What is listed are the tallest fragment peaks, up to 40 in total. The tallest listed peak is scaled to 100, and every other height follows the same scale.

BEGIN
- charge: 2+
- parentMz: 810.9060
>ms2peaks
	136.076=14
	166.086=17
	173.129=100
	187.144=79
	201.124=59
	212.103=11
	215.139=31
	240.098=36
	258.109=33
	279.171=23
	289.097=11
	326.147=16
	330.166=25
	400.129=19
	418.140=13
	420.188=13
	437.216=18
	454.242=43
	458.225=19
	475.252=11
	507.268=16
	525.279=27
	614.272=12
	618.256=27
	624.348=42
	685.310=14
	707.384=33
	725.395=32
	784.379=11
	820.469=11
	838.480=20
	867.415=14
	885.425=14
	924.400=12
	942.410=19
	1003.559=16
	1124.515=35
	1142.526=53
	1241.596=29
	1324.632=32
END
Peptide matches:
* SIEQC(+57.02)PNNKAVTIF: confident, 99%
PTMs: carbamidomethylation on C5
Molecular formula: C70H113N19O23S
Precursor error: -0.2 ppm
Explained intensity: 75%
Backbone bonds with an ion: 8 of 13
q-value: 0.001
Measured neutral mass: 1619.797 Da
Explained peaks: 166.086 -> y1; 173.129 -> a2; 187.144 -> int(TI-CO); 201.124 -> b2; 212.103 -> int(PN); 215.139 -> int(TI); 240.098 -> int(EQ-H2O); 258.109 -> int(EQ); 279.171 -> y2; 289.097 -> int(QC(+57.02)); 326.147 -> int(PNN); 330.166 -> b3; 400.129 -> int(EQC(+57.02)-H2O); 418.140 -> int(EQC(+57.02)); 454.242 -> int(PNNK); 458.225 -> b4; 525.279 -> int(PNNKA); 618.256 -> b5; 624.348 -> int(PNNKAV); 1003.559 -> y9; 1124.515 -> b10-H2O; 1142.526 -> b10; 1241.596 -> b11; 1324.632 -> b12-H2O

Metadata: Sample: Caenorhabditis elegans. Sample conditions: strain: syp-4::ha(ie29); gfp::cosa-1(meIs8); genotype: HA-tagged SYP-4, GFP-tagged COSA-1; material: meiotic nuclei from germline; time: young adult (48 hours after L1); medium: peptone-enriched nematode growth medium with E. coli OP50; treatment: bait: anti-HA antibody (SYP-4::HA); extract: anti-HA immunoprecipitation, in-gel digestion. Proteins were proteolysed with chymotrypsin.